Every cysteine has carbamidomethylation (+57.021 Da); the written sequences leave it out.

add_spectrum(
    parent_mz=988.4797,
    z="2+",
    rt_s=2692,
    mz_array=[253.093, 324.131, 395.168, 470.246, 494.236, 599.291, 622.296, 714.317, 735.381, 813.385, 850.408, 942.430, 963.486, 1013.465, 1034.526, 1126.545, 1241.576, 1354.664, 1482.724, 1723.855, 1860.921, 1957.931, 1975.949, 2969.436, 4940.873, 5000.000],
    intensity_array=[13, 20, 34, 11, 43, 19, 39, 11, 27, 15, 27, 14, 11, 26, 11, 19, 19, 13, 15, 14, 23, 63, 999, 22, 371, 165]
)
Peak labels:
* 470.246 = y4
* 599.291 = y5 +E
* 714.317 = y6 +D
* 813.385 = y7 +V
* 942.430 = y8 +E
* 1013.465 = y9 +A
* 1126.545 = y10 +I
* 1241.576 = y11 +D
* 1354.664 = y12 +L
* 1482.724 = y13 +Q
* 1723.855 = y16 +AAV
* 1860.921 = y17 +H
* 253.093 = b2 +DH
* 324.131 = b3 +A
* 395.168 = b4 +A
* 494.236 = b5 +V
* 622.296 = b6 +Q
* 735.381 = b7 +L
* 850.408 = b8 +D
* 963.486 = b9 +I
* 1034.526 = b10 +A
* 1975.949 = precursor
Best hit: DHAAVQLDIAEVDEHTGR (confidence 99%)
Formula: C82H130N26O31
Calculated mass: 1974.9395 Da
Mass error: +2.7 ppm
Explained intensity: 70%
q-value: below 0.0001
Measured neutral mass: 1974.945 Da

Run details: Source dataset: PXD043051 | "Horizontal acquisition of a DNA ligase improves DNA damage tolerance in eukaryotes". Organism: Adineta vaga. The enzyme used for digestion was trypsin. Instrument for these spectra: timsTOF Pro.